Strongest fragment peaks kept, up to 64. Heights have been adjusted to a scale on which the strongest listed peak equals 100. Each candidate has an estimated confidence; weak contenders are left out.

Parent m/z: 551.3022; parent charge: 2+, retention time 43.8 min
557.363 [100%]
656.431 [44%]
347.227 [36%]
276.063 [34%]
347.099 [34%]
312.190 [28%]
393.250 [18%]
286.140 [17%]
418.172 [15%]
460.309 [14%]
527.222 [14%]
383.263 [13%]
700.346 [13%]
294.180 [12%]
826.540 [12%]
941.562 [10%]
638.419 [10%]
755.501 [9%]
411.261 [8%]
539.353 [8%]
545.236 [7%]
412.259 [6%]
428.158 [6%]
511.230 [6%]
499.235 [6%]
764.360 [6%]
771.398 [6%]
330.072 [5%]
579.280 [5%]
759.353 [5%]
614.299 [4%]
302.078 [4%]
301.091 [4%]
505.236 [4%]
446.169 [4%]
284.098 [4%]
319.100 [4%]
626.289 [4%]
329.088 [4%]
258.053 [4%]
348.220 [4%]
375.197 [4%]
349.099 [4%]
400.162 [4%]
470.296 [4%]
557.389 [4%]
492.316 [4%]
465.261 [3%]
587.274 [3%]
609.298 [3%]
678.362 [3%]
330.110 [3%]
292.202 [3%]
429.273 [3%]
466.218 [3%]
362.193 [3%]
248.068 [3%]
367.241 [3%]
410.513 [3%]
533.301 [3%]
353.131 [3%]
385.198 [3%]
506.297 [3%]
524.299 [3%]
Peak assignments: 347.227: y3 +TVK, 460.309: y4 +I, 557.363: y5 +P, 656.431: y6 +V, 755.501: y7 +V, 826.540: y8 +A, 941.562: y9 +D, 276.063: b2 +C(+57.02)D, 347.099: b3 +A, 446.169: b4 +V, 545.236: b5 +V, 539.353: y5-H2O, 638.419: y6-H2O, 258.053: b2-H2O, 329.088: b3-H2O, 428.158: b4-H2O, 527.222: b5-H2O, 248.068: a2, 418.172: a4, 286.140: int DAV, 294.180: int PIT-H2O, 312.190: int PIT, 411.261: int VPIT
First choice: C(+57.02)DAVVPITVK
ID confidence: 99%
Mods: carbamidomethylation on C1 | Chemical formula: C48H84N12O15S | Precursor error: -0.1 ppm | Intensity explained: 69% | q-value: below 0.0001 | Precursor neutral mass: 1100.590 Da | Order not fixed by the main ion series: T8-K10

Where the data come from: The enzyme used for digestion was trypsin. Instrument used: timsTOF Pro.